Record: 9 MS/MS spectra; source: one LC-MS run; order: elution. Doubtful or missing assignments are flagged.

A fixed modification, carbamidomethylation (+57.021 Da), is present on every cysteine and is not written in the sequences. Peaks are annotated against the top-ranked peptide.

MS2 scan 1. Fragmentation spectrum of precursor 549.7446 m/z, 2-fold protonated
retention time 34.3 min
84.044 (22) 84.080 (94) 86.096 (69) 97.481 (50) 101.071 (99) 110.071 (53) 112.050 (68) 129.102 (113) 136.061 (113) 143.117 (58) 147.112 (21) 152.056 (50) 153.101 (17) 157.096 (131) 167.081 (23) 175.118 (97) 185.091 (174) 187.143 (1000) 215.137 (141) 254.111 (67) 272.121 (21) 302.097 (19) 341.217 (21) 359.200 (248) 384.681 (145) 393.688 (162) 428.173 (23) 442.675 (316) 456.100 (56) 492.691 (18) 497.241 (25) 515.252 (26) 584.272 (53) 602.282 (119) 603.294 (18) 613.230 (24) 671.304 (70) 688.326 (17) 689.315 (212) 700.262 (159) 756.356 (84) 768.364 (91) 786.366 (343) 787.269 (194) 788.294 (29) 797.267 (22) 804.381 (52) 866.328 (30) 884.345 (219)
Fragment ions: {"175.118": "y1", "359.200": "y3", "613.230": "y5", "700.262": "y6", "884.345": "y8", "442.675": "y8++", "215.137": "b2", "515.252": "y5-H3PO4", "602.282": "y6-H3PO4", "689.315": "y7-H3PO4", "786.366": "y8-H3PO4", "866.328": "y8-H2O", "393.688": "y8-H3PO4++", "187.143": "a2", "157.096": "int. PS-CO", "167.081": "int. PS-H2O", "185.091": "int. PS", "254.111": "int. PSS-H2O", "272.121": "int. PSS", "86.096": "immonium L/I"}
Proposed peptide: TLPSSSS(ph)PSR [moderate] / TLPSSS(ph)SPSR [very low]

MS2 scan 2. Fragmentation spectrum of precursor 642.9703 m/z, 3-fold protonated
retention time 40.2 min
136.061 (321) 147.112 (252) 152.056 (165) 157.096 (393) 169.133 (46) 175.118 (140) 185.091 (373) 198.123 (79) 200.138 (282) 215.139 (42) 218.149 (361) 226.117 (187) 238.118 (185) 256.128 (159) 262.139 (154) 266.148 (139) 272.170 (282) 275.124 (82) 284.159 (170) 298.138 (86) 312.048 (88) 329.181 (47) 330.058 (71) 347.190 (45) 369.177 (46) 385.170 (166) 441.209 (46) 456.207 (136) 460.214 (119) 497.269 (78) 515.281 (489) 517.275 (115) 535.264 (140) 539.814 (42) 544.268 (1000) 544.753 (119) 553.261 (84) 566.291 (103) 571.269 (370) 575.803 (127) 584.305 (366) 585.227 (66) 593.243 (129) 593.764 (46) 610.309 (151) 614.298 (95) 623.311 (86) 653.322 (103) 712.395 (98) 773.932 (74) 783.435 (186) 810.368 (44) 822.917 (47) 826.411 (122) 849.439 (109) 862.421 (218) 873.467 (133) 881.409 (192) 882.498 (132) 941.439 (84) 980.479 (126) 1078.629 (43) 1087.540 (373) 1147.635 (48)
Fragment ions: {"147.112": "y1", "218.149": "y2", "347.190": "y3", "515.281": "y5", "810.368": "y7", "881.409": "y8", "441.209": "y8++", "980.479": "y9", "185.091": "b2", "256.128": "b3", "385.170": "b4", "456.207": "b5", "584.305": "b6", "623.311": "b12++", "200.138": "y2-H2O", "329.181": "y3-H2O", "497.269": "y5-H2O", "712.395": "y7-H3PO4", "783.435": "y8-H3PO4", "882.498": "y9-H3PO4", "1078.629": "y11-H3PO4", "539.814": "y11-H3PO4++", "822.917": "y16-H3PO4++", "238.118": "b3-H2O", "566.291": "b6-H2O", "653.322": "b7-H3PO4", "849.439": "b9-H3PO4", "1147.635": "b12-H3PO4", "157.096": "a2", "610.309": "precursor-H3PO4+++", "298.138": "int. PAE", "369.177": "int. PAEA"}
Proposed peptide: SPAEAKS(ph)PVVAKS(ph)PAEAK [very high]
PTMs: phosphorylation on S7 and phosphorylation on S13 | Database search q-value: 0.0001

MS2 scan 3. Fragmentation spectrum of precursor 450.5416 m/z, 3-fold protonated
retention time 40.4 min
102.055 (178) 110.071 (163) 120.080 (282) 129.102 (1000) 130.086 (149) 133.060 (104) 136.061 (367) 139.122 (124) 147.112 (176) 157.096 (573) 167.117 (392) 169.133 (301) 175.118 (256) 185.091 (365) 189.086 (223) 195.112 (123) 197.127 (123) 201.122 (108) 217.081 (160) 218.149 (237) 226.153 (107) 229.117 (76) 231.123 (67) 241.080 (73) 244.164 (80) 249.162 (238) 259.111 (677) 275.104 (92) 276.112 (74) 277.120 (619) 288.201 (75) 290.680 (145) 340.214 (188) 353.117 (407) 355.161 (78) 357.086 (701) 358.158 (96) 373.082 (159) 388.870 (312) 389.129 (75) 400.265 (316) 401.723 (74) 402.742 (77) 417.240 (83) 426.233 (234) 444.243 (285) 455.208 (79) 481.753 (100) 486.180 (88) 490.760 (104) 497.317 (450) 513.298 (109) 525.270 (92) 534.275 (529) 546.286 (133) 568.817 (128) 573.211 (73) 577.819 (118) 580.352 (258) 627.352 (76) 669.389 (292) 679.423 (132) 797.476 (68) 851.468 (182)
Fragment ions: {"175.118": "y1", "400.265": "y3", "497.317": "y4", "249.162": "y4++", "185.091": "b2", "573.211": "b6", "580.352": "y5-H3PO4", "290.680": "y5-H3PO4++", "679.423": "y6-H3PO4", "340.214": "y6-H3PO4++", "851.468": "y8-H3PO4", "426.233": "y8-H3PO4++", "490.760": "y9-H3PO4++", "534.275": "y10-H3PO4++", "157.096": "a2", "389.129": "int. SEGD", "486.180": "int. PSEGD", "102.055": "immonium E"}
Proposed peptide: SPSEGDVT(ph)PPKR [very high]
PTMs: phosphorylation on T8 | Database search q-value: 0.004

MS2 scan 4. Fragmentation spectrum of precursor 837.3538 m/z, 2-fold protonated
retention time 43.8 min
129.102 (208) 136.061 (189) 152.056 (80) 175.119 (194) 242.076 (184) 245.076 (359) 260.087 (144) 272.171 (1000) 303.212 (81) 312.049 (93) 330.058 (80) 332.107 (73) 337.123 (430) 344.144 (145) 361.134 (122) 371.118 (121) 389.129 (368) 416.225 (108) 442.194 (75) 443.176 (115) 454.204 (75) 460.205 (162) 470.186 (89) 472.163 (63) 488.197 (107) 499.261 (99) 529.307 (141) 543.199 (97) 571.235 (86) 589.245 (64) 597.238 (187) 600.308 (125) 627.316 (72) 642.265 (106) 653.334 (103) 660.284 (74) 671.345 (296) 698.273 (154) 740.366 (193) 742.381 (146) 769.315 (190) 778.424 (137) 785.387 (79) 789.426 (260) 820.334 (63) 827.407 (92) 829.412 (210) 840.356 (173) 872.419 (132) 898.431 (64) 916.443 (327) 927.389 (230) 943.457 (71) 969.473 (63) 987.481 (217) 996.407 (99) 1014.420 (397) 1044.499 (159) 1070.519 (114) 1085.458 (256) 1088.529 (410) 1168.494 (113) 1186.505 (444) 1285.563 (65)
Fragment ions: {"175.119": "y1", "272.171": "y2", "597.238": "y5", "769.315": "y7", "840.356": "y8", "927.389": "y9", "1014.420": "y10", "1085.458": "y11", "1186.505": "y12", "1285.563": "y13", "260.087": "b3", "389.129": "b4", "488.197": "b5", "589.245": "b6", "660.284": "b7", "499.261": "y5-H3PO4", "600.308": "y6-H3PO4", "671.345": "y7-H3PO4", "742.381": "y8-H3PO4", "829.412": "y9-H3PO4", "916.443": "y10-H3PO4", "996.407": "y10-H2O", "987.481": "y11-H3PO4", "1088.529": "y12-H3PO4", "1168.494": "y12-H2O", "242.076": "b3-H2O", "371.118": "b4-H2O", "470.186": "b5-H2O", "571.235": "b6-H2O", "642.265": "b7-H2O", "361.134": "a4", "460.205": "a5", "245.076": "int. DE", "332.107": "int. SDE", "344.144": "int. DEV"}
Proposed peptide: GSDEVTASSAATGTS(ph)PR [very high]
PTMs: phosphorylation on S15 | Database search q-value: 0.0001

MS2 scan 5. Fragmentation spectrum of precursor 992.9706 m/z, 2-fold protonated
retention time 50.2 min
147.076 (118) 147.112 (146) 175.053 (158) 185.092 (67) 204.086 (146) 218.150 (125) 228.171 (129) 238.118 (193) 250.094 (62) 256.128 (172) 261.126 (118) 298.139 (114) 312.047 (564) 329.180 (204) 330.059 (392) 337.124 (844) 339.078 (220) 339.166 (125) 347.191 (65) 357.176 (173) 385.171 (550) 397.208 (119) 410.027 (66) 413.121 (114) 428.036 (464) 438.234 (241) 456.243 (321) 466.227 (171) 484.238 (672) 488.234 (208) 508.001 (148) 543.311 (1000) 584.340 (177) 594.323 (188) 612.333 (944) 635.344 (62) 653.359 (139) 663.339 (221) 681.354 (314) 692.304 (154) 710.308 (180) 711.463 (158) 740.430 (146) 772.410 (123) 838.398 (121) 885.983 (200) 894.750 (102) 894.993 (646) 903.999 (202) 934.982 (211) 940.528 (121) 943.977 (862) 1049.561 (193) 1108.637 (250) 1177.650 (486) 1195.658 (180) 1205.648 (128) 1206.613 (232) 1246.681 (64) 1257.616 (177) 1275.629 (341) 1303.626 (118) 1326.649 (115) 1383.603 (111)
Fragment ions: {"147.112": "y1", "218.150": "y2", "347.191": "y3", "543.311": "y5", "710.308": "y6", "838.398": "y7", "1206.613": "y11", "185.092": "b2", "256.128": "b3", "385.171": "b4", "484.238": "b5", "612.333": "b6", "1275.629": "b12", "329.180": "y3-H2O", "692.304": "y6-H2O", "740.430": "y7-H3PO4", "1108.637": "y11-H3PO4", "238.118": "b3-H2O", "466.227": "b5-H2O", "594.323": "b6-H2O", "681.354": "b7-H3PO4", "1049.561": "b11-H3PO4", "1177.650": "b12-H3PO4", "1257.616": "b12-H2O", "357.176": "a4", "456.243": "a5", "584.340": "a6", "943.977": "precursor-H3PO4++", "228.171": "int. VK", "298.139": "int. PAE", "397.208": "int. PAEV"}
Proposed peptide: SPAEVKS(ph)PATVKS(ph)PVEAK [high] / S(ph)PAEVKSPATVKS(ph)PVEAK [very low]
PTMs: phosphorylation on S7 and phosphorylation on S13 | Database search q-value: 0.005

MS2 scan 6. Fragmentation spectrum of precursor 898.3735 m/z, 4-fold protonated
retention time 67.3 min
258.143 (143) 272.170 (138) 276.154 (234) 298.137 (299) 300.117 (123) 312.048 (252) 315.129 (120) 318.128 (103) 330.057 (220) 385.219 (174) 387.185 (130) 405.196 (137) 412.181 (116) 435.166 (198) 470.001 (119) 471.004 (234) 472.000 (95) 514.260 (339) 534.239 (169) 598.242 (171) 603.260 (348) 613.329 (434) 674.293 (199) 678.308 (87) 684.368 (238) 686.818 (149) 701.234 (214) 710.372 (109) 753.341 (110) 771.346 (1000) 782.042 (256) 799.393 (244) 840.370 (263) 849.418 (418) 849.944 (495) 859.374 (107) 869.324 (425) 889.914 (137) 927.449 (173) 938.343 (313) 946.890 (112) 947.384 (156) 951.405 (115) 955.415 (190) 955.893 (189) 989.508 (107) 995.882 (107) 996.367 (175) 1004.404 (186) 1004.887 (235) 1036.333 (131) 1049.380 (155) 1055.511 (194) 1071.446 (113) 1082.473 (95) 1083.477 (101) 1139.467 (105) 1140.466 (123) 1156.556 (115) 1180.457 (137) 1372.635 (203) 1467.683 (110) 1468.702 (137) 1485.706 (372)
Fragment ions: {"276.154": "y2", "405.196": "y3", "534.239": "y4", "701.234": "y5", "869.324": "y7", "435.166": "y7++", "1036.333": "y8", "385.219": "b4", "514.260": "b5", "613.329": "b6", "684.368": "b7", "799.393": "b8", "927.449": "b9", "1055.511": "b10", "1156.556": "b11", "1372.635": "b13", "686.818": "b13++", "1485.706": "b14", "258.143": "y2-H2O", "387.185": "y3-H2O", "603.260": "y5-H3PO4", "674.293": "y6-H3PO4", "771.346": "y7-H3PO4", "938.343": "y8-H3PO4", "1180.457": "y10-H3PO4", "1004.404": "y18-H3PO4++", "678.308": "b13-NH3++", "1468.702": "b14-NH3", "298.137": "int. PAE", "300.117": "int. TTD-H2O", "315.129": "int. ADQ", "318.128": "int. TTD", "412.181": "int. PAEN", "598.242": "int. PAENGE"}
Proposed peptide: GKQAEVADQQTTDLPAENGETENQS(ph)PAS(ph)EEEK [very high]
PTMs: phosphorylation on S25 and phosphorylation on S28 | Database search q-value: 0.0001

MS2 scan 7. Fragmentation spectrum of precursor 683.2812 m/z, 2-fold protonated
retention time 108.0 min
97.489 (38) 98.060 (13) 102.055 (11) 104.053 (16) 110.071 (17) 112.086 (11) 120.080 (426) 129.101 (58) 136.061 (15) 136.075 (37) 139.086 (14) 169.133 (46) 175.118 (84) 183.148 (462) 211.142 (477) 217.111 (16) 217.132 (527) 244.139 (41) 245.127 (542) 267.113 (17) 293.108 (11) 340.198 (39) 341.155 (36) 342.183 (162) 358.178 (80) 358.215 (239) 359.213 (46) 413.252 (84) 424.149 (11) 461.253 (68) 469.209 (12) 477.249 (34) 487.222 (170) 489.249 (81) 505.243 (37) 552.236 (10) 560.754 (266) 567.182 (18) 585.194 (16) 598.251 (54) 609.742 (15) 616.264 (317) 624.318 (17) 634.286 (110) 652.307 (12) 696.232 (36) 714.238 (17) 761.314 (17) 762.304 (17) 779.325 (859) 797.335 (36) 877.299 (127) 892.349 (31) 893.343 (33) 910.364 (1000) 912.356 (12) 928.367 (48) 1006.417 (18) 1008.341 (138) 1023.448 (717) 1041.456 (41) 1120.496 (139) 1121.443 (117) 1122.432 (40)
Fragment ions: {"175.118": "y1", "585.194": "y4", "714.238": "y5", "877.299": "y6", "1008.341": "y7", "609.742": "y9++", "245.127": "b2", "489.249": "b4", "652.307": "b5", "244.139": "y2-H3PO4", "358.178": "y3-H3PO4", "487.222": "y4-H3PO4", "567.182": "y4-H2O", "616.264": "y5-H3PO4", "696.232": "y5-H2O", "779.325": "y6-H3PO4", "910.364": "y7-H3PO4", "1023.448": "y8-H3PO4", "1120.496": "y9-H3PO4", "560.754": "y9-H3PO4++", "340.198": "b3-H2O", "1006.417": "b8-H2O", "217.132": "a2", "461.253": "a4", "624.318": "a5", "634.286": "precursor-H3PO4++", "183.148": "int. PL-CO", "211.142": "int. PL", "293.108": "int. YE", "342.183": "int. PLM", "424.149": "int. MYE", "505.243": "int. PLMY", "102.055": "immonium E", "104.053": "immonium M", "112.086": "immonium R-NH3", "120.080": "immonium F", "136.075": "immonium Y"}
Proposed peptide: FPLMYEENS(ph)R [very high]
PTMs: phosphorylation on S9 | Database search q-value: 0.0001

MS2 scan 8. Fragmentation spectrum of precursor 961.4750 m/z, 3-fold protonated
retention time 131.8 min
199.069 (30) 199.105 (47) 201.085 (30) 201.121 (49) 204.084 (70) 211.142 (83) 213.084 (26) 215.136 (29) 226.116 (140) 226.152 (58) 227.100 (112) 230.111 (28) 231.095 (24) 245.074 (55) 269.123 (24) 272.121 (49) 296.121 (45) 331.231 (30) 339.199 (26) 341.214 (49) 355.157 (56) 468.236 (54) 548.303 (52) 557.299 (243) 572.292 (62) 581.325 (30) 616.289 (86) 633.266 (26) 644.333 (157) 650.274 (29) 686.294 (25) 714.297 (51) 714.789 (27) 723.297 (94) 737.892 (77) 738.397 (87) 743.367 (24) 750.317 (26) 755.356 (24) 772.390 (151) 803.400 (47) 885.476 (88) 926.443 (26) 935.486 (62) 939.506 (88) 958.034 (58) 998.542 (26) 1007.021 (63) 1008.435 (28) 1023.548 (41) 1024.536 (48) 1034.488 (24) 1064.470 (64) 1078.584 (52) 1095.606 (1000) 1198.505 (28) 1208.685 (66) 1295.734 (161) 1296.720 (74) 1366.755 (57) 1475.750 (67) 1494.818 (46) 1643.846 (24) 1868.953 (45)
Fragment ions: {"557.299": "y5", "644.333": "y6", "772.390": "y7", "885.476": "y8", "998.542": "y9", "1095.606": "y10", "548.303": "y10++", "1208.685": "y11", "1295.734": "y12", "1366.755": "y13", "1494.818": "y15", "723.297": "b14++", "755.356": "y7-NH3", "1078.584": "y10-NH3", "633.266": "b6-H3PO4", "650.274": "b12-H2O++", "714.297": "b14-H2O++", "714.789": "b14-NH3++", "750.317": "b15-NH3++", "1007.021": "b21-H3PO4++", "199.105": "int. PT", "201.121": "int. SL", "211.142": "int. LP", "215.136": "int. LT", "226.116": "int. QP", "230.111": "int. TAG"}
Proposed peptide: NSQPHS(ph)PTSSLTAGAASLPLLQSPPSTR [low] / NS(ph)QPHSPTSSLTAGAASLPLLQSPPSTR [very low] / NSQPHSPTSS(ph)LTAGAASLPLLQSPPSTR [very low] / NSQPHSPTS(ph)SLTAGAASLPLLQSPPSTR [very low]

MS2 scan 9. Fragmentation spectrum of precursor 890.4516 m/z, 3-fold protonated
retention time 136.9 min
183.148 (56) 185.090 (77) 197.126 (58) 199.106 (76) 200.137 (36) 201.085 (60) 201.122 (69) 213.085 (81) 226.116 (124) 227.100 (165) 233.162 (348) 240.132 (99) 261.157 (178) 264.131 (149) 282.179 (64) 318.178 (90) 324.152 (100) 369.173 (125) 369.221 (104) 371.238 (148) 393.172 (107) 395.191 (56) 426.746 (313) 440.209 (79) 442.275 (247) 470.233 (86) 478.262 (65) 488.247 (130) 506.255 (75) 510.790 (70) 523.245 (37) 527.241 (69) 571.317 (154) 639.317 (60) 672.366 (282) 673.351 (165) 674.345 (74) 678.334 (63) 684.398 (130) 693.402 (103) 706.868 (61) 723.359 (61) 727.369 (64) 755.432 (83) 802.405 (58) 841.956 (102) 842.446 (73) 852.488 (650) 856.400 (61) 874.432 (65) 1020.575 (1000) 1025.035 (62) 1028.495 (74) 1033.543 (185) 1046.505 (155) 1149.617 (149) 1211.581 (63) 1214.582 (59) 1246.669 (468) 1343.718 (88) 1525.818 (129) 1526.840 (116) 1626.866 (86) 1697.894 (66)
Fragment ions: {"371.238": "y3", "442.275": "y4", "571.317": "y5", "684.398": "y6", "755.432": "y7", "852.488": "y8", "426.746": "y8++", "1020.575": "y10", "510.790": "y10++", "1149.617": "y11", "1246.669": "y12", "1343.718": "y13", "672.366": "y13++", "261.157": "b2", "318.178": "b3", "506.255": "b5", "674.345": "b7", "874.432": "b9", "1046.505": "b11", "369.221": "y7-H2O++", "706.868": "y14-H3PO4++", "1525.818": "y15-H3PO4", "1626.866": "y16-H3PO4", "1697.894": "y17-H3PO4", "1033.543": "y21-H3PO4++", "488.247": "b5-H2O", "727.369": "b8-H2O", "1028.495": "b11-H2O", "233.162": "a2", "478.262": "a5", "185.090": "int. SP", "197.126": "int. PV", "199.106": "int. PE-CO", "201.085": "int. AE", "227.100": "int. PE", "240.132": "int. PAA", "282.179": "int. PAL", "324.152": "int. PPE", "369.173": "int. PAAE", "393.172": "int. FGTS", "395.191": "int. PEPA", "440.209": "int. PAAEA"}
Proposed peptide: LFGTSPAAEATIS(ph)PPEPAPALEAPVR [high]
PTMs: phosphorylation on S13 | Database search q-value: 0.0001

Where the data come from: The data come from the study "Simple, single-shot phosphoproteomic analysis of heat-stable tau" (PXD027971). The study covers Macaca mulatta and Rattus norvegicus. Digest: trypsin. Spectra from Q Exactive.